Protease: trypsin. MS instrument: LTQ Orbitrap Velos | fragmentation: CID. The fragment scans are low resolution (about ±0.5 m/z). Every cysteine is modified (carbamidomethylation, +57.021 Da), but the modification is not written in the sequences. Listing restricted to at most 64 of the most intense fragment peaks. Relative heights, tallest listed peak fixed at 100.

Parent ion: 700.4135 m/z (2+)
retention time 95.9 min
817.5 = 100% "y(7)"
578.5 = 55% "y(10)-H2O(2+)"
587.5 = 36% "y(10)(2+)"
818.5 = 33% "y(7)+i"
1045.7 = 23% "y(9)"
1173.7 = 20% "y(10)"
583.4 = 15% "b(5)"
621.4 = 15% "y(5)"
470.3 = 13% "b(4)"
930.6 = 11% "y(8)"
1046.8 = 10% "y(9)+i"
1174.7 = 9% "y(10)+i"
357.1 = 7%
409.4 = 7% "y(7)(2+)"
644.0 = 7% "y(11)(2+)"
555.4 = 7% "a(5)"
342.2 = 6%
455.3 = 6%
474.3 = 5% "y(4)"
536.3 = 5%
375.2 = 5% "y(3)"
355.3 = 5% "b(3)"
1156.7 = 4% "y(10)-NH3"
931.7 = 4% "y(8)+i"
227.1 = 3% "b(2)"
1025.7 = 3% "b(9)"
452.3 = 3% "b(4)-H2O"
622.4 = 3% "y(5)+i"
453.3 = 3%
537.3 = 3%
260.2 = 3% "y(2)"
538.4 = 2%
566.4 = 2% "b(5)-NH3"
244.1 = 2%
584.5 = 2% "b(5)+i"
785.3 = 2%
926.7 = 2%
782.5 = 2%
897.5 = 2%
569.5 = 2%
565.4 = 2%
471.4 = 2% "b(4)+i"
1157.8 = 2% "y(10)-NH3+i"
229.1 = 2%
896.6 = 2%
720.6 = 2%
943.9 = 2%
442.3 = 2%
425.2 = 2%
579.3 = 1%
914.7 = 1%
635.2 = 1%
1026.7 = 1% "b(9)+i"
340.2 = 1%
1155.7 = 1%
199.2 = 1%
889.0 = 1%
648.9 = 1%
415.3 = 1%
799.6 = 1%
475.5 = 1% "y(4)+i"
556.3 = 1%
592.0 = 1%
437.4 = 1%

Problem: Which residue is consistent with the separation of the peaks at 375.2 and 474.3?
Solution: The two peaks differ by 99.1; this matches valine (V), residue mass 99.1.

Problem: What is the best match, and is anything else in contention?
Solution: IIQDLPVFVDLK (99%)

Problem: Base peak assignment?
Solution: Peak at m/z 817.5, assigned y(7): the last 7 residues (PVFVDLK), charge 1+.

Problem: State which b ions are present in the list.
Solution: b2, b3, b4, b5 and b9.

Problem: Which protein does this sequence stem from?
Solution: Protein p102 (P102, Q601M0, Mesomycoplasma hyopneumoniae), residues 409 to 420 (shared; other genes: 1).